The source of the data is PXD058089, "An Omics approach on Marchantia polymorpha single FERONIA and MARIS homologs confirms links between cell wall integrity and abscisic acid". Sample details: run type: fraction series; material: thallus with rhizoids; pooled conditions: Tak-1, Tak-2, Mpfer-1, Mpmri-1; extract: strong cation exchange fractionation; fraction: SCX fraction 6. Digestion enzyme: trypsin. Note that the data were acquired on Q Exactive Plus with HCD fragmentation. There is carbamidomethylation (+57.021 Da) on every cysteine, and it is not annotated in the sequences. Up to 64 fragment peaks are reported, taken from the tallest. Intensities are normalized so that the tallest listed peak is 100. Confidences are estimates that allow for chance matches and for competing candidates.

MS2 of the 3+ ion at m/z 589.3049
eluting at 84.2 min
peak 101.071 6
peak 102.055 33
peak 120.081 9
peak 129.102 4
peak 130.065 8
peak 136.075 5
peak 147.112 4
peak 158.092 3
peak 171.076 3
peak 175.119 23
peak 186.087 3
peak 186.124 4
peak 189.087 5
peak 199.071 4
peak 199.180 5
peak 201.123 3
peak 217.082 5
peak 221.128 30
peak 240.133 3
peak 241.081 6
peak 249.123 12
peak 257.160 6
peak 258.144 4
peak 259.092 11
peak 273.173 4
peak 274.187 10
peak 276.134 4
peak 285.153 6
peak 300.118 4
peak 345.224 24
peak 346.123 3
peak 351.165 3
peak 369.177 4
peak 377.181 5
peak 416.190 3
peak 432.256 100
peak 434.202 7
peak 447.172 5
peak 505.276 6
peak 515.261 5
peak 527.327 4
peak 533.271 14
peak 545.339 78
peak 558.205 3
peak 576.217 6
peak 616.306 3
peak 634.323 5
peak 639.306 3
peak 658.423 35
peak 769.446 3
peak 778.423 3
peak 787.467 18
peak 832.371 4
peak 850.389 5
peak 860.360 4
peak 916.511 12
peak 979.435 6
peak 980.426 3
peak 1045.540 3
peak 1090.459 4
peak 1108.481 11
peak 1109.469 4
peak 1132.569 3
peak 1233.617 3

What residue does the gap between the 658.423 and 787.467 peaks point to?
The gap equals 129.044 and corresponds to glutamate (E), which has a residue mass of 129.043.

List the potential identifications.
TFQGVTSEEELLSAVR - high, 99%

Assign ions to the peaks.
175.119 (y1), 274.187 (y2), 345.224 (y3), 432.256 (y4), 545.339 (y5), 273.173 (y5²⁺), 658.423 (y6), 787.467 (y7), 916.511 (y8), 249.123 (b2), 377.181 (b3), 434.202 (b4), 533.271 (b5), 634.323 (b6), 850.389 (b8), 979.435 (b9), 1108.481 (b10), 158.092 (y1-NH3), 257.160 (y2-NH3), 527.327 (y5-H2O), 416.190 (b4-H2O), 515.261 (b5-H2O), 616.306 (b6-H2O), 1090.459 (b10-H2O), 221.128 (a2), 505.276 (a5), 171.076 (int(TS-H2O)), 186.087 (int(QG)), 189.087 (int(TS)), 199.071 (int(SE-H2O)), 201.123 (int(VT)), 217.082 (int(SE)), 240.133 (int(GVT-H2O)), 241.081 (int(EE-H2O)), 258.144 (int(GVT)), 259.092 (int(EE)), 276.134 (int(FQ)), 285.153 (int(QGV)), 346.123 (int(SEE)), 447.172 (int(TSEE)), 101.071 (Q immonium), 102.055 (E immonium), 120.081 (F immonium)

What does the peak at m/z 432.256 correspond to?
That peak, m/z 432.256, is y4: the last 4 residues (SAVR), charge 1+.

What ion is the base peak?
The peak at m/z 432.256 is the ion y4, which here means the last 4 residues (SAVR), charge 1+.

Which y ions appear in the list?
y1, y2, y3, y4, y5, y6, y7 and y8.